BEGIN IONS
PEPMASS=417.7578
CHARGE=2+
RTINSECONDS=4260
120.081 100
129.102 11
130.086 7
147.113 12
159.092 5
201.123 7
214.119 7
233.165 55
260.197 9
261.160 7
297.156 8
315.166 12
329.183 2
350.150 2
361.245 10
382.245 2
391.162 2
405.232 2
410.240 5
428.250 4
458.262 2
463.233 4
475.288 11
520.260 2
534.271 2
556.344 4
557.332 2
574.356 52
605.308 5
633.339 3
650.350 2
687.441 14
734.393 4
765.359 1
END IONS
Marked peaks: y_1 +K 147.113, y_2 +L 260.197, y_3 +T 361.245, y_4 +N 475.288, y_5 +V 574.356, y_6 +I 687.441, b_2 +FI 261.160, y_1-H2O 129.102, y_1-NH3 130.086, y_4-NH3 458.262, y_5-H2O 556.344, y_5-NH3 557.332, a_2 233.165, int. VN 214.119, int. VNT-H2O 297.156, int. VNT 315.166, int. NTL 329.183, int. IVNT 428.250, imm. F 120.081
Putative IDs:
1) FIVNTLK [0.99]
Molecular formula: C40H67N9O10 | Theoretical neutral mass: 833.5011 Da | Mass error: -0.1 ppm | Observed mass: 833.501 Da

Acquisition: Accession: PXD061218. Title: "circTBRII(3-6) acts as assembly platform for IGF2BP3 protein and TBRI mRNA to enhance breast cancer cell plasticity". Sample origin: Homo sapiens. Experimental condition: strain: MDA-MB-231; material: cell lysate; extract: RNA pull-down with biotinylated antisense probe, on-bead tryptic digest. Digestion of the proteins employed trypsin. Spectra from Orbitrap Exploris 480, fragmentation method HCD.